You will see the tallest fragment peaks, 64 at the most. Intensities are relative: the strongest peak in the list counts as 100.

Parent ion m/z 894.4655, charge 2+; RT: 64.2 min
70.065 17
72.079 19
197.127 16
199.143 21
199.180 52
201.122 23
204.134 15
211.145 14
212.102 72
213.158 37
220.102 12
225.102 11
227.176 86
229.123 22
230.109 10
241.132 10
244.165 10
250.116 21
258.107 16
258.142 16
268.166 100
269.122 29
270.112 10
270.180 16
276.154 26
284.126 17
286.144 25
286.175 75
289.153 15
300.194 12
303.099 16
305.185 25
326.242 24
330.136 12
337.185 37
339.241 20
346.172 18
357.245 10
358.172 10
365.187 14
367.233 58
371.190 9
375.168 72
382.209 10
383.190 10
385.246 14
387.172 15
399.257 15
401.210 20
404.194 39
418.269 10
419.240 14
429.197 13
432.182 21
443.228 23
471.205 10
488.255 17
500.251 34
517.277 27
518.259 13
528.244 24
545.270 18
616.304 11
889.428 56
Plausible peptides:
#1 LGPNYLQIPVNC(cam)PFR (90%)
Theoretical neutral mass: 1786.9189 Da; Precursor mass error: -1.3 ppm; Explained intensity: 18%; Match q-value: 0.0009
Interpreted peaks:
419.24 y3 +PFR
889.43 y7
268.17 b3 +LGP
382.21 b4 +N
545.27 b5 +Y
528.24 b5-NH3
517.28 a5
70.07 immonium P
72.08 immonium V

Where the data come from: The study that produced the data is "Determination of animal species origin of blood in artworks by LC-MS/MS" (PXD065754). Experimental condition: extract: tryptic peptide digest. The sample was digested using trypsin. The peptides were measured on timsTOF HT.